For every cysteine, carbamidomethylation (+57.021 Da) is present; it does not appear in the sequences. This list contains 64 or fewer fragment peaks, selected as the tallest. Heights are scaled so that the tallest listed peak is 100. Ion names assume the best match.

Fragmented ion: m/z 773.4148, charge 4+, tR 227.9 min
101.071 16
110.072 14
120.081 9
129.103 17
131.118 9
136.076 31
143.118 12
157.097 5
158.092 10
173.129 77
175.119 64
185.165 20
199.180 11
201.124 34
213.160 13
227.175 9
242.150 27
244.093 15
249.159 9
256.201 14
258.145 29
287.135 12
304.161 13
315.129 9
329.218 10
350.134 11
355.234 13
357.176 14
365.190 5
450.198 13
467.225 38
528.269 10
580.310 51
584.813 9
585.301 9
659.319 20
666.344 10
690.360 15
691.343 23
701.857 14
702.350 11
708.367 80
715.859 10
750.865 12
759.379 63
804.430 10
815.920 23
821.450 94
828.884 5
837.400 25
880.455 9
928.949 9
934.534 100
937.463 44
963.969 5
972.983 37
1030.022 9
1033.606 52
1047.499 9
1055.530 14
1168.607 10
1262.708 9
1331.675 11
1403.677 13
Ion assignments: y1 (175.119), y2 (304.161), y3 (467.225), y4 (580.310), y5 (708.367), y6 (821.450), y7 (934.534), y8 (1033.606), b2 (201.124), b3 (258.145), b8 (804.430), b10 (1055.530), b10 2+ (528.269), b11 (1168.607), b11 2+ (584.813), b12 (1331.675), b12 2+ (666.344), b13 2+ (701.857), b14 2+ (759.379), b15 2+ (815.920), b17 2+ (937.463), b18 2+ (972.983), y1-NH3 (158.092), y2-NH3 (287.135), y3-NH3 (450.198), y5-H2O (690.360), y5-NH3 (691.343), b14-NH3 2+ (750.865), b17-NH3 2+ (928.949), b18-H2O 2+ (963.969), a2 (173.129), internal GV-CO (129.103), internal GV (157.097), internal LV-CO (185.165), internal IL-CO (199.180), internal LV (213.160), internal IL (227.175), internal LQ (242.150), internal QD (244.093), internal QDA (315.129), internal YAD (350.134), internal ILQ (355.234), internal DLQ (357.176), internal NHL (365.190), imm. Q (101.071), imm. H (110.072), imm. Y (136.076)
Peptide: SLGVNPHVNHLYADLQDALVILQLYER
Estimated probability: 99%
Modifications: none | Molecular formula: C140H220N38O41 | Intensity explained: 86% | Bonds covered: 19 of 26 | Protein: Plastin-3 (PLS3, P13797) | Species: Homo sapiens | Neutral mass: 3089.630 Da | Stretches of unproven order: S1-L2, V4-V8, N9-H10, Q16-D17

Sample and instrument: Species: Homo sapiens. Sample conditions: strain: HUVEC (primary human umbilical vein endothelial cells); material: endothelial cells; extract: cytoplasmic protein fraction; treatment: untreated control; method: Q Exactive, data-dependent acquisition, label-free. For these spectra the fragmentation method was HCD.